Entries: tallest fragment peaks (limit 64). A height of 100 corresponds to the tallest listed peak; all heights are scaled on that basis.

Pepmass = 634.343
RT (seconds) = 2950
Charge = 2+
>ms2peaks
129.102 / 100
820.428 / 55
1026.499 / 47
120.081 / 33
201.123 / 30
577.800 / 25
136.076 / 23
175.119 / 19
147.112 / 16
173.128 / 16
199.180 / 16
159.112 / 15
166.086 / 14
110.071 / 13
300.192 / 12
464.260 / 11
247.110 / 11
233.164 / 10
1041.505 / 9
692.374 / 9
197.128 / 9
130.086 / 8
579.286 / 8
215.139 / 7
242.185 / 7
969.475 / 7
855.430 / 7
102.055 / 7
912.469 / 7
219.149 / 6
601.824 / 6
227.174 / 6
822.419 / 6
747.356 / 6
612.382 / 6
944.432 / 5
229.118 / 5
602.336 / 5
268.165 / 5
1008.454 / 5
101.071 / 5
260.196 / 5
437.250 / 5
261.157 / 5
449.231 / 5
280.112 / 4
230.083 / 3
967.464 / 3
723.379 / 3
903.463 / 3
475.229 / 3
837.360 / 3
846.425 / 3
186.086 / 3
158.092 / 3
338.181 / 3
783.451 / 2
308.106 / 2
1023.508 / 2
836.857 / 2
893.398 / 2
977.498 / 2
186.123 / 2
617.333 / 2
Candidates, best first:
#1 IKGNYLDAFAR, probability 0.99
Modified residues: none | Chemical formula: C58H90N16O16 | Calculated mass: 1266.6721 Da | Matched intensity: 29% | Cleavages seen: 8 of 10 | Source protein: Xaa-Pro aminopeptidase ApepP (100115136, A0A7M7G1Z4) | Organism: Nasonia vitripennis | Neutral mass: 1266.671 Da
Assignments: 175.119 y1, 464.260 y4, 579.286 y5, 692.374 y6, 855.430 y7, 969.475 y8, 1026.499 y9, 577.800 y10^2+, 242.185 b2, 158.092 y1-NH3, 120.081 immonium F, 136.076 immonium Y

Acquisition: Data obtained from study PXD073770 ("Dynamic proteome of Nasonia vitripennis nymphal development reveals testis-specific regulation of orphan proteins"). This sample is of Nasonia vitripennis origin. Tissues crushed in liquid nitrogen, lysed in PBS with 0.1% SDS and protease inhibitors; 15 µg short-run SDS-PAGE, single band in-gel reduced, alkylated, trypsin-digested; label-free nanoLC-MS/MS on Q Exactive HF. Peptides were generated by digestion with trypsin. Measured on Q Exactive HF.